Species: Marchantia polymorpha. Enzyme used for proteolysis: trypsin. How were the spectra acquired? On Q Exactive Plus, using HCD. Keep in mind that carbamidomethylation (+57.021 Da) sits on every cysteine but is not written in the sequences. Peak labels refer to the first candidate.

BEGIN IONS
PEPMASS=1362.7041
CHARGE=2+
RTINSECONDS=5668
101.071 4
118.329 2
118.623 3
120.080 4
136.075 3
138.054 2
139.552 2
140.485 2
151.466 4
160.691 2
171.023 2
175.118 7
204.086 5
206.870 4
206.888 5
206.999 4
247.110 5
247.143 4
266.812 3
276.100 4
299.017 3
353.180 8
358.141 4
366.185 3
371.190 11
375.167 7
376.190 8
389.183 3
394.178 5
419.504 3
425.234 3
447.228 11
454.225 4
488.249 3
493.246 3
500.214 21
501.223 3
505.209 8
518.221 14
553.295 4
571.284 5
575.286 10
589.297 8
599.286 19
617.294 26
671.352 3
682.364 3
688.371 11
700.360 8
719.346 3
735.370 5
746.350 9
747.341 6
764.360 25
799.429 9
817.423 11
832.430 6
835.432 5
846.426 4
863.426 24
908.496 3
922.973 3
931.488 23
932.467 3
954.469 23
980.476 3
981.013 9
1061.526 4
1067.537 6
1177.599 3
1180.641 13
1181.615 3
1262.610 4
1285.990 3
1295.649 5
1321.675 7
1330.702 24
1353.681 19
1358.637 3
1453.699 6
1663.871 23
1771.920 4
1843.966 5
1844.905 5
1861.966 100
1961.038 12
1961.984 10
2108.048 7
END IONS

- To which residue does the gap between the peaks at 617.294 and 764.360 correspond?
  Gap 147.066: phenylalanine (F), residue mass 147.068.

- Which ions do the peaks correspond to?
  y1 +R 175.12, y3 +SN 376.19, y4 +A 447.23, y5 +Q 575.29, y6 +L 688.37, y7 +E 817.42, y8 +H 954.47, y9 +I 1067.54, y10 +L 1180.64, y11 +D 1295.65, y15 1663.87, y15²⁺ 832.43, y17 +PT 1861.97, y17²⁺ 931.49, y18 +V 1961.04, y18²⁺ 981.01, y21²⁺ +M[Oxidation]VF 1177.60, b3 +ELQ 371.19, b4 +M[Oxidation] 518.22, b5 +V 617.29, b6 +F 764.36, b7 +V 863.43, b9 +PT 1061.53, y6-NH3 671.35, y17-H2O 1843.97, y17-NH3²⁺ 922.97, b3-H2O 353.18, b4-CH4SO 454.23, b4-H2O 500.21, b5-CH4SO 553.30, b5-H2O 599.29, b6-CH4SO 700.36, b6-H2O 746.35, b6-NH3 747.34, b7-CH4SO 799.43, a5 589.30, a7 835.43, parent-CH4SO²⁺ 1330.70, parent-H2O²⁺ 1353.68, M[Oxidation]V internal 247.11, VF internal 247.14, QM[Oxidation] internal 276.10, QM[Oxidation]V internal 375.17, LQM[Oxidation] internal 389.18, M[Oxidation]VF internal 394.18, LQM[Oxidation]V internal 488.25, M[Oxidation]VFV internal 493.25, imm(Q) 101.07, imm(F) 120.08

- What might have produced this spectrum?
  ELQM[Oxidation]VFVPTPLSADLIHELQASNR
Conf.: 0.99
Not ruled out: none in contention

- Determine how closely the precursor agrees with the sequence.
  Theoretical m/z 1362.7049; mass error -0.6 ppm.

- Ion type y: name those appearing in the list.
  y1, y3, y4, y5, y6, y7, y8, y9, y10, y11, y15, y17, y18 and y21.

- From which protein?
  protein-disulfide reductase (Mp_3g20240, A0AAF6B2V3), residues 77 to 100; it is shared, with other genes numbering 1.

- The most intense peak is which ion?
  The signal at m/z 1861.966 is annotated y17: the last 17 residues (PTPLSADLIHELQASNR), charge 1+.